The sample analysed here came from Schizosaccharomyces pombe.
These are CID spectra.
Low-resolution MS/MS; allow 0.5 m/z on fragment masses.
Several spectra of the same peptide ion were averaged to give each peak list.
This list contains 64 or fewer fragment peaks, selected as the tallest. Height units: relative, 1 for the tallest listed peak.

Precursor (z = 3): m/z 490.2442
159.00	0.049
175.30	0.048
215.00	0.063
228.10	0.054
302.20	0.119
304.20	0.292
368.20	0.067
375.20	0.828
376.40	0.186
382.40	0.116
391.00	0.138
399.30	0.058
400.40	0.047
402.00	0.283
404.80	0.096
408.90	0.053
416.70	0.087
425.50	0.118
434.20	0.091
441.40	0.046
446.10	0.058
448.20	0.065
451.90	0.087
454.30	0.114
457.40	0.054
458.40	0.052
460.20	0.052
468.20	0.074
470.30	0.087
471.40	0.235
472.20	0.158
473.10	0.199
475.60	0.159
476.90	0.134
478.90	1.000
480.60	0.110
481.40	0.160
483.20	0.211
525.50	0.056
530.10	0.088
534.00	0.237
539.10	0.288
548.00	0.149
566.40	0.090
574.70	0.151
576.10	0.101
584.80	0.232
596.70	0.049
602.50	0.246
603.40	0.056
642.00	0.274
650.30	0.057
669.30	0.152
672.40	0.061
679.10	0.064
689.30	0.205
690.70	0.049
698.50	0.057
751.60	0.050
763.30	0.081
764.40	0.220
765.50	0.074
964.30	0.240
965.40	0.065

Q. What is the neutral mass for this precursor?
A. Mass (neutral) 1467.711 Da, computed as (m/z − 1.00728) × 3.

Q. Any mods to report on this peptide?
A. Nope.

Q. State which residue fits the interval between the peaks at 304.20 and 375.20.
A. Observed difference: 71.00. Matching residue: alanine (A). Residue mass: 71.04.

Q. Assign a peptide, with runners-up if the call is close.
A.
1. WDVHELSNLAER, probability 99%

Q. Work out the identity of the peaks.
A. 175.30 = y1, 304.20 = y2, 375.20 = y3, 602.50 = y5, 689.30 = y6, 402.00 = y7^2, 584.80 = y10^2, 642.00 = y11^2, 302.20 = b2, 391.00 = b6^2, 434.20 = b7^2, 548.00 = b9^2, 470.30 = y4-H2O, 672.40 = y6-NH3, 457.40 = y8-H2O^2, 425.50 = b7-H2O^2, 376.40 = y3+i, 603.40 = y5+i

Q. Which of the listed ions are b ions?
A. b2, b6, b7 and b9.

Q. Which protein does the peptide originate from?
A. Lid2 complex component lid2 (lid2, Q9HDV4), residues 689 to 700.